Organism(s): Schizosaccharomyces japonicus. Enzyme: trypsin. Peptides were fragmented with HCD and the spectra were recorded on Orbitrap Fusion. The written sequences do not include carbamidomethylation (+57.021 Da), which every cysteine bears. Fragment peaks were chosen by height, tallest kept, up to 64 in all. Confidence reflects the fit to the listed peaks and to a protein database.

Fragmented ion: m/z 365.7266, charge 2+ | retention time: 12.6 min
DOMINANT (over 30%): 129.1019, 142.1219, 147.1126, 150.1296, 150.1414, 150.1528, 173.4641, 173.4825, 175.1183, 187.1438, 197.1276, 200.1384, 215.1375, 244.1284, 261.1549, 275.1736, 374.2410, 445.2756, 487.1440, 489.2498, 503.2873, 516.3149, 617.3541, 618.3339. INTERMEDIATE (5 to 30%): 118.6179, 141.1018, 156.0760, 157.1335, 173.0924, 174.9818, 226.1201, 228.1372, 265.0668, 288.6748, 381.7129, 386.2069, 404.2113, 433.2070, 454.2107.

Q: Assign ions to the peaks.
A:
  129.1019 y1-H2O
  147.1126 y1
  187.1438 a2
  197.1276 b2-H2O
  215.1375 b2
  244.1284 y2-NH3
  261.1549 y2
  374.2410 y3
  445.2756 y4
  516.3149 y5
  617.3541 y6

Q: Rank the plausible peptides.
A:
#1 LTAAINK	0.99

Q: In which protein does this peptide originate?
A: Pyruvate decarboxylase (SJAG_04842, B6K7W8), residues 563 to 569; number of other genes with the same peptide: 1.

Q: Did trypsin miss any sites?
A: No missed sites.

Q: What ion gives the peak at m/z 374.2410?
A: m/z: 374.2410 | Ion: y3 | Description: the last 3 residues (INK), charge 1+